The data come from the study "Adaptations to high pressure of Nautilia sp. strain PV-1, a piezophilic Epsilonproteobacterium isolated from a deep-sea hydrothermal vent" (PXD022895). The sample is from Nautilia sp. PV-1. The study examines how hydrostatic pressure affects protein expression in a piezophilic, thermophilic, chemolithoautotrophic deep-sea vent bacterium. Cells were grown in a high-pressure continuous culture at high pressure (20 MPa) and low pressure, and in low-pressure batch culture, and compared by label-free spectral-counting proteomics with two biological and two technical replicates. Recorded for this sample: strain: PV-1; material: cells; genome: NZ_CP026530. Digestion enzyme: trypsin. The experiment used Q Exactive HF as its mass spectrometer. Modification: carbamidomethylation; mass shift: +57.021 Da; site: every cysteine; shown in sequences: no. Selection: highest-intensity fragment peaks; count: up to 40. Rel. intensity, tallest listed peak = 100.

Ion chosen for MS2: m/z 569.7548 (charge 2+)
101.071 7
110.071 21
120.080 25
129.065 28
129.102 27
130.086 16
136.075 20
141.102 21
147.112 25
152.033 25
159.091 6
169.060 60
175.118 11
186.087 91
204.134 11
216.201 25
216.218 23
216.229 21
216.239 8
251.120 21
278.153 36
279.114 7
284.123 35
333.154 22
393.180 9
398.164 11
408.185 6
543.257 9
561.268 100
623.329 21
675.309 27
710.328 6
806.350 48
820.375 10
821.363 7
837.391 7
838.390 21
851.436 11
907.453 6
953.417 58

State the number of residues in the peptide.
10 residues in total.

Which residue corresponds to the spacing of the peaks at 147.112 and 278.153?
A gap of 131.041 fits methionine (M), residue mass 131.040.

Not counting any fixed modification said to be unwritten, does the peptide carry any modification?
Negative.

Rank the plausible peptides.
{"GQFMNPADMK": 0.99}

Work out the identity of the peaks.
101.071 is Imm-Q, 120.080 is Imm-F, 129.102 is y1-H2O, 130.086 is y1-NH3, 147.112 is y1, 169.060 is b2-NH3, 186.087 is b2, 251.120 is internal-FM-CO, 278.153 is y2, 279.114 is internal-FM, 284.123 is internal-PAD, 333.154 is b3, 393.180 is y3, 398.164 is internal-NPAD, 543.257 is y5-H2O, 561.268 is y5, 675.309 is y6, 806.350 is y7, 953.417 is y8

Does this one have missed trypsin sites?
No, none.